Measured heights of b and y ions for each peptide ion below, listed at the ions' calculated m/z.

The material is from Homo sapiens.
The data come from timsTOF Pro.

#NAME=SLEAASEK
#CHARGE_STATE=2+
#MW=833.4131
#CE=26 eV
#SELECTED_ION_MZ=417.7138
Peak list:
276.155 | 187 "y2" / 330.166 | 113 "b3" / 363.187 | 624 "y3" /
401.203 | 47 "b4" / 434.225 | 339 "y4" / 505.262 | 369 "y5" /
634.304 | 999 "y6" / 747.388 | 45 "y7"

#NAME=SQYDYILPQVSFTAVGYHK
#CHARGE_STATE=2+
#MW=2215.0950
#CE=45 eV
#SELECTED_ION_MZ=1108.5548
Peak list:
216.098 | 587 "b2" / 379.161 | 554 "b3" / 447.235 | 175 "y3" /
494.188 | 385 "b4" / 504.257 | 290 "y4" / 603.325 | 81 "y5" /
657.251 | 317 "b5" / 674.362 | 182 "y6" / 770.336 | 648 "b6" /
775.410 | 175 "y7" / 883.420 | 547 "b7" / 922.478 | 446 "y8" /
980.472 | 67 "b8" / 1009.510 | 304 "y9" / 1108.531 | 999 "b9" /
1108.579 | 648 "y10" / 1207.599 | 304 "b10" / 1294.631 | 67 "b11" /
1333.690 | 182 "y12"

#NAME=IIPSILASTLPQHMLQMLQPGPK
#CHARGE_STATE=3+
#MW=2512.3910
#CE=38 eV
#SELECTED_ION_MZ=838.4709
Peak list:
227.175 | 999 "b2" / 398.240 | 679 "y4" / 411.260 | 538 "b4" /
526.298 | 128 "y5" / 637.428 | 819 "b6" / 686.403 | 154 "b13++" /
752.892 | 410 "y13++" / 859.958 | 307 "y15++" / 898.482 | 679 "y8" /
903.474 | 512 "y16++" / 938.992 | 743 "y17++" / 995.534 | 525 "y18++" /
1052.076 | 166 "y19++" / 1095.592 | 346 "y20++" / 1142.606 | 141 "y10" /
1144.119 | 679 "y21++" / 1504.776 | 307 "y13"